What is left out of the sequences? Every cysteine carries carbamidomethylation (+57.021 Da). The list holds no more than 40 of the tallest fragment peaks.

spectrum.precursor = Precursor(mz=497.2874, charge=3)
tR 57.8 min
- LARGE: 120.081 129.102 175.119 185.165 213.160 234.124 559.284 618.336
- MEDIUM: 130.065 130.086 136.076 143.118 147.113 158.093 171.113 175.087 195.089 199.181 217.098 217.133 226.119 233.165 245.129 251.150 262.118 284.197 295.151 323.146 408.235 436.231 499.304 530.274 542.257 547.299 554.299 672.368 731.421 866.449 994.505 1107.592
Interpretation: IVAVLGAGHLPGTER (near certain, 99%)
Modified residues: none; Chemical formula: C66H112N20O19; Share of listed intensity explained: 50%; Bond coverage: 8 of 14; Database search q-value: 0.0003; Organism: Treponema denticola; Observed mass: 1488.840 Da
Assigned peaks: y1 at 175.119 | y5 at 559.284 | y6 at 672.368 | y8 at 866.449 | y10 at 994.505 | y11 at 1107.592 | y11++ at 554.299 | b2 at 213.160 | b3 at 284.197 | y1-NH3 at 158.093 | y5-NH3 at 542.257 | a2 at 185.165 | internal VA-CO at 143.118 | internal VA at 171.113 | internal GH at 195.089 | internal HL at 251.150 | internal GAGH at 323.146

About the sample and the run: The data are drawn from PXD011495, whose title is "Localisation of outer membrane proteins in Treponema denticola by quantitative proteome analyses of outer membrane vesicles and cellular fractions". Taxon: Treponema denticola ATCC 35405. Conditions of this sample: strain: ATCC 35405. The proteins had been digested by trypsin. Instrument and fragmentation method: Q Exactive, HCD.